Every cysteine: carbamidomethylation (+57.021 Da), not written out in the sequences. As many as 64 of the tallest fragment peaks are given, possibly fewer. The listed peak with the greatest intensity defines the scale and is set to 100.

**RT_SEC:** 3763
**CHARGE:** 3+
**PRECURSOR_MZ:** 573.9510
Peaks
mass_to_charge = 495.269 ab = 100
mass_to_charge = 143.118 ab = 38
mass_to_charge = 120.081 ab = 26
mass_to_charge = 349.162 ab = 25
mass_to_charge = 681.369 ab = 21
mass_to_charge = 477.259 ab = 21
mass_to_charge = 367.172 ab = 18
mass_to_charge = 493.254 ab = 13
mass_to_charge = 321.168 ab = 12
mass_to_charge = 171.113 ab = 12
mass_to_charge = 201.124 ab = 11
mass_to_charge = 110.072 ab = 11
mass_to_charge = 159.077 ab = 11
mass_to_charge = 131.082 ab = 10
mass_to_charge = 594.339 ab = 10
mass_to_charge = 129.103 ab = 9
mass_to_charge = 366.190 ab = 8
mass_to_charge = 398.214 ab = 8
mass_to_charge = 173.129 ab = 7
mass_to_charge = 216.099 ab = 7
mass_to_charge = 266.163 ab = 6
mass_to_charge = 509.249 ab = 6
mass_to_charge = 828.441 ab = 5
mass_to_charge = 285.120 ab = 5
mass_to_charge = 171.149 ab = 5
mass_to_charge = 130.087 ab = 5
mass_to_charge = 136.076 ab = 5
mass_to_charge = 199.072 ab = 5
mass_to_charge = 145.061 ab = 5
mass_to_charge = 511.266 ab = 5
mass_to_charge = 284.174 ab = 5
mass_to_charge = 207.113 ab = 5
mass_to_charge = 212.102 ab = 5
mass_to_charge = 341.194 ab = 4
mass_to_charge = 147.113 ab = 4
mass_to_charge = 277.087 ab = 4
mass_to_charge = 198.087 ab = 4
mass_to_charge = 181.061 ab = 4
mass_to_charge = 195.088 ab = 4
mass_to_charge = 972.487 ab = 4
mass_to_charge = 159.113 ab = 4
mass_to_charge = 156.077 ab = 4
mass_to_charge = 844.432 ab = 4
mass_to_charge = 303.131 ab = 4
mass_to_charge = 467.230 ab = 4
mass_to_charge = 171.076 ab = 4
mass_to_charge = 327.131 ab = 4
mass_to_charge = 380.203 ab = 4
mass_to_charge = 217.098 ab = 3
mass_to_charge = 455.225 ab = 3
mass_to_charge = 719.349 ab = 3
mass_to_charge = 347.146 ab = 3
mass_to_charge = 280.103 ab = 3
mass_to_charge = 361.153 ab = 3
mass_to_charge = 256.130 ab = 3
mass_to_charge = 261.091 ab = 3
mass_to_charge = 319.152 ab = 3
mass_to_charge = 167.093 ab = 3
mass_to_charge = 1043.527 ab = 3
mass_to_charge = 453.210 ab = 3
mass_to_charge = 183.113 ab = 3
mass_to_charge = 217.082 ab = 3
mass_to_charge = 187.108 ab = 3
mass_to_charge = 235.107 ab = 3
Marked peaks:
- 147.113: y1
- 284.174: y2
- 341.194: y3
- 398.214: y4
- 495.269: y5
- 594.339: y6
- 681.369: y7
- 828.441: y8
- 972.487: y10
- 1043.527: y11
- 129.103: y1-H2O
- 130.087: y1-NH3
- 266.163: y2-H2O
- 380.203: y4-H2O
- 198.087: int. SAG-H2O
- 212.102: int. PGG
- 216.099: int. SAG
- 303.131: int. SAGS
- 349.162: int. PGGH
- 110.072: imm. H
- 120.081: imm. F
Top hit: LM[Oxidation]ESISAGSFSVPGGHK (confidence 0.99)
Modified residues: oxidation on M2 | Formula: C74H118N20O25S | Mass error: +0.8 ppm | Matched intensity: 49% | Bond coverage: 10 of 16 | Source protein: Guanylate-binding protein 6 (GBP6, Q6ZN66) | Residues: 417-433 | Species: Homo sapiens | Neutral mass: 1718.831 Da

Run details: The sample material stems from Homo sapiens. Tandem mass spectra were obtained by HCD.